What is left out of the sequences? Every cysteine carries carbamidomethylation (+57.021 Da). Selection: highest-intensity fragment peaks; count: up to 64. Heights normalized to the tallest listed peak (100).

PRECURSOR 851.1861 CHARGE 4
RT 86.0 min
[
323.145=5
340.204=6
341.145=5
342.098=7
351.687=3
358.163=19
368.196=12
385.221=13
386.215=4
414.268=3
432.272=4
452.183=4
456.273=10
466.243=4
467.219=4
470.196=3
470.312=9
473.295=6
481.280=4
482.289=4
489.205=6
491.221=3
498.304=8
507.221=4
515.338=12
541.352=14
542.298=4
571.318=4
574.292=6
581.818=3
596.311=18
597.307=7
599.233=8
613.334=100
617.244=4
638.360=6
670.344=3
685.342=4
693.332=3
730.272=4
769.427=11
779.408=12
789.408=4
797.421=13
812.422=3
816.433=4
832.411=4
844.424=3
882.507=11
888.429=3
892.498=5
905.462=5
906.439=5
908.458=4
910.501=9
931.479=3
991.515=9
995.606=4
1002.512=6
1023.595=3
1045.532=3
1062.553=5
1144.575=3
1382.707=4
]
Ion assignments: y_4 = 473.30; y_6++ = 351.69; y_9 = 991.52; y_10 = 1062.55; y_15++ = 816.43; b_3 = 385.22; b_4 = 498.30; b_5 = 613.33; b_7 = 797.42; b_8 = 910.50; b_9 = 1023.60; b_12 = 1382.71; y_4-NH3 = 456.27; y_6-NH3 = 685.34; y_7-NH3 = 832.41; y_10-NH3 = 1045.53; y_11-NH3 = 1144.58; b_3-NH3 = 368.20; b_4-NH3 = 481.28; b_5-NH3 = 596.31; b_7-H2O = 779.41; b_8-H2O = 892.50; a_4 = 470.31; a_7 = 769.43; a_8 = 882.51; internal EID = 358.16; internal MLED = 489.21
Plausible peptides:
  RVEIDPSLLEDDKEMLEDLVAAAFNDAARR: highly likely
Molecular formula: C145H237N41O51S
Calculated monoisotopic mass: 3400.6933 Da
Explained intensity: 63%
Backbone bonds with an ion: 12 of 29
Precursor neutral mass: 3400.715 Da
Order not shown by the fragments: R1-E3, P6-S7, E10-D12, K13-M15, L16-V20, A22-F24, N25-D26, A27-R30

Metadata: The proteins underwent trypsin digestion.